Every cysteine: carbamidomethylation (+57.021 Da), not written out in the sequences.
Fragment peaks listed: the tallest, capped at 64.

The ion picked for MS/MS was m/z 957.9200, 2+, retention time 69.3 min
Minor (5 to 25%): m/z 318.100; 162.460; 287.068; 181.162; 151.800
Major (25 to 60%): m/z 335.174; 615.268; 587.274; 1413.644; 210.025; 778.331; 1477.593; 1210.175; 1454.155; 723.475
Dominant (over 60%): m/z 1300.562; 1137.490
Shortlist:
1) GFCHLYSGQEACAVGMK (90%)
Mods: only the fixed ones
Precursor error: +1.7 ppm
Bond coverage: 4 of 16
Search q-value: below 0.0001
Protein: Probable pyruvate dehydrogenase E1 component subunit alpha, mitochondrial (pdha-1, P52899)
Observed mass: 1913.825 Da
Residues whose order the peaks leave open: G1-H4, S7-V14, G15-K17
Annotated peaks: 335.174 y3 +GMK | 1137.490 y11 | 1300.562 y12 +Y | 1413.644 y13 +L | 615.268 b5 | 778.331 b6 +Y | 587.274 a5

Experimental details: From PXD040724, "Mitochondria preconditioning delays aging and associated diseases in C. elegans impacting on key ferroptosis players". Taxonomy: Caenorhabditis elegans. Digested with trypsin. Recorded on Q Exactive.